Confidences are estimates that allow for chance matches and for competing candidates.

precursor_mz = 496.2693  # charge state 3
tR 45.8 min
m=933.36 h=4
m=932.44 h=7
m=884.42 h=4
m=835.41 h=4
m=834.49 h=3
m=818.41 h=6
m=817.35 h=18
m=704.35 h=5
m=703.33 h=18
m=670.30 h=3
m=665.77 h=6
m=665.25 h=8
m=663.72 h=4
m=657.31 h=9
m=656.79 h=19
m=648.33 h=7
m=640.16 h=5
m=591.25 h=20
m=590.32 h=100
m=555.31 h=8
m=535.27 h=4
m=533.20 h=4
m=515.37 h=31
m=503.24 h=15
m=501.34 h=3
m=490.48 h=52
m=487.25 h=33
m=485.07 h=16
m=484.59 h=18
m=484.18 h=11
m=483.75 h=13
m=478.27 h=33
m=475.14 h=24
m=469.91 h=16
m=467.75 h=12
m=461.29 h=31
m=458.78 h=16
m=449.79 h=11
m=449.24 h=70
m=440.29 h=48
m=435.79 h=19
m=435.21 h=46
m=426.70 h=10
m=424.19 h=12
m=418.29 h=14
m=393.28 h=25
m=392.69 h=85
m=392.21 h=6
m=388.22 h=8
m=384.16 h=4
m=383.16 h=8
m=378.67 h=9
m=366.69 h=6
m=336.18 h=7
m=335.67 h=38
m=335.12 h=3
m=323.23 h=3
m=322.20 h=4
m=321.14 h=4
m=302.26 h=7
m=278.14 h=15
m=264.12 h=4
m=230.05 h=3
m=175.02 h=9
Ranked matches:
#1 (tmtpro)-IHDNISVNDR, 99%
Precursor mass error: +0.0 ppm
Intensity explained: 53%
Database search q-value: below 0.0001
Measured neutral mass: 1485.786 Da
Assigned peaks: 175.02 (y1), 503.24 (y4), 590.32 (y5), 703.33 (y6), 817.35 (y7), 932.44 (y8), 535.27 (y9(2+)), 418.29 (b1), 555.31 (b2), 278.14 (b2(2+)), 670.30 (b3), 335.67 (b3(2+)), 392.69 (b4(2+)), 449.24 (b5(2+)), 656.79 (b9(2+)), 440.29 (b5-H2O(2+)), 483.75 (b6-H2O(2+)), 490.48 (p-H2O(3+)), 591.25 (y5+i), 704.35 (y6+i), 818.41 (y7+i), 933.36 (y8+i)

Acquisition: The biological source of the sample is Streptomyces formicae. Conditions of this sample: material: whole-cell biomass; medium: SFM agar; time: 5 days growth. Digestion enzyme: trypsin. Run on Orbitrap Eclipse, fragmented with CID. Low-resolution MS/MS; allow 0.5 m/z on fragment masses.